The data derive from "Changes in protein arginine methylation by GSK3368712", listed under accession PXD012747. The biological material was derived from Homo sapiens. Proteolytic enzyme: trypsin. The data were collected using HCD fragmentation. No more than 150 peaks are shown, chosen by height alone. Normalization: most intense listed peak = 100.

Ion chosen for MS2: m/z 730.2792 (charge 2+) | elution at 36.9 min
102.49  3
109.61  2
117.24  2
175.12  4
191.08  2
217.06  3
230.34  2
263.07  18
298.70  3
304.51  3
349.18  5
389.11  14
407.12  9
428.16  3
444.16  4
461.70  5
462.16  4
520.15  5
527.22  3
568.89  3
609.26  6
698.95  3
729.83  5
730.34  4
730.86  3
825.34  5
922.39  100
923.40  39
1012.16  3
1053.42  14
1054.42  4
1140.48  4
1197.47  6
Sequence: M(+15.99)DGSMPSEMESSR
Match probability: 0.99
Formula: C54H90N16O25S3; Precursor error: +0.9 ppm; Explained intensity: 82%; Bond coverage: 8 of 12; Observed mass: 1458.544 Da; Residues the ladder does not order: M1-D2, S7-E8, M9-E10
Ion assignments: 922.39 y8, 923.40 y8 isotope, 263.07 b2, 1053.42 y9, 389.11 b4-H2O, 407.12 b4, 609.26 y5, 1197.47 y11, 461.70 y8++, 520.15 b5-H2O, 349.18 y3, 825.34 y7, 175.12 y1, 1140.48 y10, 1054.42 y9 isotope, 527.22 y9++